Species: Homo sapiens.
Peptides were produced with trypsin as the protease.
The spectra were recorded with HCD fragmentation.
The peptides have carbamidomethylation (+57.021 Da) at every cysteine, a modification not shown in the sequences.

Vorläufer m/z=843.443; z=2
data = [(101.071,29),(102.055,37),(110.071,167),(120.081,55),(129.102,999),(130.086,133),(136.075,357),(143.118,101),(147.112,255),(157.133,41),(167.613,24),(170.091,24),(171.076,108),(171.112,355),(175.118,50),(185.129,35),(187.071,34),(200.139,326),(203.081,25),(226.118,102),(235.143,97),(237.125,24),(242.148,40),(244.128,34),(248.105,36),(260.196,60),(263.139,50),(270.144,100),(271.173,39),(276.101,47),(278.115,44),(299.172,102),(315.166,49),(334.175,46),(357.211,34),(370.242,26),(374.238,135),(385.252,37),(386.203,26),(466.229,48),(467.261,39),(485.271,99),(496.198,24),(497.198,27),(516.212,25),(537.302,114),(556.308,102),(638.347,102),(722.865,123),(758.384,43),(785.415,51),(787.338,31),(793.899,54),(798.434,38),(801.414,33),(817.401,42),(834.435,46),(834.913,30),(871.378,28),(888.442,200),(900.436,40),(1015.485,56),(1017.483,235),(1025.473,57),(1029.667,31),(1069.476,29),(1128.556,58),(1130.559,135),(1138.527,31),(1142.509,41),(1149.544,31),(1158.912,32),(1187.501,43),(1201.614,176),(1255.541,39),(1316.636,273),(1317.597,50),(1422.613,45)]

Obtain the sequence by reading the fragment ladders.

Precursor m/z = 843.443, charge = 2+, neutral mass = 1684.871 Da.

The y series is read from the C-terminus and starts from water plus a proton (19.018):
y1 147.112: +128.094 = K
y2 260.196: +113.084 = L/I
y3 374.238: +114.042 = N
y4 537.302: +163.064 = Y
y5 638.347: +101.045 = T
y6 801.414: +163.067 = Y
y7 888.442: +87.028 = S
y8 1017.483: +129.041 = E
y9 1130.559: +113.076 = L/I
y10 1201.614: +71.055 = A
y11 1316.636: +115.022 = a mass that would fit D
Subtract the last y ion from the whole peptide (MH+): 369.24 = an unread stretch

With a proton (1.007) as the starting point, the b ladder from the N-terminus reads:
b2 171.112: +170.105 = a gap (could be A + V, or G + L/I, in either order)
b3 242.148: +71.036 = A
b4 370.242: +128.094 = K
b5 485.271: +115.029 = a mass that would fit D
b6 556.308: +71.037 = A
b8 798.434: +242.126 = a gap (could be E + L/I, or K + N, in either order)

Result: [gap 170.105]AK[gap 115.029]ALESYTYNLK, incomplete where a mass is shown. L is written for L/I.

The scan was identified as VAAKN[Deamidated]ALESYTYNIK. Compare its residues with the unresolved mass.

VA accounts for the 170.105 gap (calc. 170.106).
N[Deamidated] accounts for the 115.029 gap (calc. 115.027).
Its calculated mass is 1684.867 Da, and the precursor gives 1684.871.

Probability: 99%
Fragment matches: 129.102 [y1-H2O], 136.075 [immonium Y], 171.112 [b2], 200.139 [internal AK], 1316.636 [y11], 147.112 [y1], 1017.483 [y8], 888.442 [y7], 1201.614 [y10], 374.238 [y3], 1130.559 [y9], 130.086 [y1-NH3], 722.865 [y12^2], 537.302 [y4], 638.347 [y5], 556.308 [b6], 143.118 [a2], 485.271 [b5], 260.196 [y2], 793.899 [y14^2], 315.166 [internal AKN[Deamidated]], 834.435 [precursor-H2O^2], 278.115 [internal YN], 758.384 [y13^2], 157.133 [internal AL-CO], 242.148 [b3], 271.173 [internal AAK], 467.261 [b5-H2O], 798.434 [b8], 102.055 [immonium E], 185.129 [internal AL], 244.128 [internal KN[Deamidated]], 187.071 [internal N[Deamidated]A], 357.211 [y3-NH3], 801.414 [y6], 834.913 [precursor-NH3^2], 370.242 [b4], 386.203 [internal AAKN[Deamidated]]